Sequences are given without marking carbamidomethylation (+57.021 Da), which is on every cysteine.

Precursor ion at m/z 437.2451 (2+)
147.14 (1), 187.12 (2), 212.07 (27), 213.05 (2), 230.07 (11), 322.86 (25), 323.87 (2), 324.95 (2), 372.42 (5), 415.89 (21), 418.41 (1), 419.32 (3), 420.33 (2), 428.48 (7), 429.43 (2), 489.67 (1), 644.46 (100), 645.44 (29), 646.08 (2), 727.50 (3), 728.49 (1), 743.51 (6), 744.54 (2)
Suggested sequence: [Carbamyl]-SVPTWLK
Reliability: probable
Runners-up: none
Molecular formula: C41H64N10O11
Theoretical neutral mass: 872.4756 Da
Share of listed intensity explained: 82%
Bond coverage: 3 of 6
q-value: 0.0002
Precursor neutral mass: 872.476 Da
Order not shown by the fragments: P3-L6
Peak identities: y(1) (147.14); b(2)-18 (212.07); b(2) (230.07); y(5)^2 (322.86); y(6)^2 (372.42); y(5) (644.46); y(5) 13C (645.44); b(6) (727.50); b(6) 13C (728.49); y(6) (743.51); y(6) 13C (744.54)

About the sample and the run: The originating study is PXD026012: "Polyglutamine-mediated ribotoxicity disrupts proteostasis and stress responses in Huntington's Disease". The study covers Homo sapiens and Mus musculus. The sample: method: CID, ion trap MS/MS peak list (MaxQuant). Peptides were produced with trypsin as the protease. Fragments were measured at unit resolution, so match them within 0.5 m/z.